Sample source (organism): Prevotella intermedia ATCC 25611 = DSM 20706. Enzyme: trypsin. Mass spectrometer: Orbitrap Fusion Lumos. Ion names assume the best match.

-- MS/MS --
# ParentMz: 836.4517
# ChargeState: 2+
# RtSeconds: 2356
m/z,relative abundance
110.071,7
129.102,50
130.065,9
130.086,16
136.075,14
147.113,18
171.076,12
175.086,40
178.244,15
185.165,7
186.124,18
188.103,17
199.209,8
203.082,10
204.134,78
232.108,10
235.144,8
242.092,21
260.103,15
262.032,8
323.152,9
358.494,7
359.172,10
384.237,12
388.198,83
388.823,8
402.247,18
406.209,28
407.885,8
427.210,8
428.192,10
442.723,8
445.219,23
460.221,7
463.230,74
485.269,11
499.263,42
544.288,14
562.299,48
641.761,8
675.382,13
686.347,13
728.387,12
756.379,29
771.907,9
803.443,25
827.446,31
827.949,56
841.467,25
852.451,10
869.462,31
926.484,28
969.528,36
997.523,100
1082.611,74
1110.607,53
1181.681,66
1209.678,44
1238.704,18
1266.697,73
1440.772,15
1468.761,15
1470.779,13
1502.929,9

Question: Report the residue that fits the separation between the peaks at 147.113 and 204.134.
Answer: The peaks are 57.021 apart, matching glycine (G) with residue mass 57.021.

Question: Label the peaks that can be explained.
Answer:
129.102  y_1-H2O
130.086  y_1-NH3
147.113  y_1
186.124  y_2-H2O
204.134  y_2
232.108  internal GW(ox)-CO
260.103  internal GW(ox)
359.172  internal VGW(ox)
384.237  b_3
388.198  y_3-H2O
406.209  y_3
445.219  y_4-H2O
463.230  y_4
499.263  b_4
562.299  y_5
675.382  y_6
728.387  a_6
756.379  b_6
803.443  y_8
827.446  precursor-H2O^2+
827.949  precursor-H2O^2+ isotope
841.467  a_7
869.462  b_7
926.484  b_8
969.528  a_9
997.523  b_9
1082.611  a_10
1110.607  b_10
1181.681  a_11
1209.678  b_11
1238.704  a_12
1266.697  b_12
1440.772  a_13
1468.761  b_13

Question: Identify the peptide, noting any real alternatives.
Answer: INRDWAIGAIVGW(ox)GK - 0.90

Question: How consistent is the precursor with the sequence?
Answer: A theoretical m/z of 836.4519 puts the error at -0.3 ppm.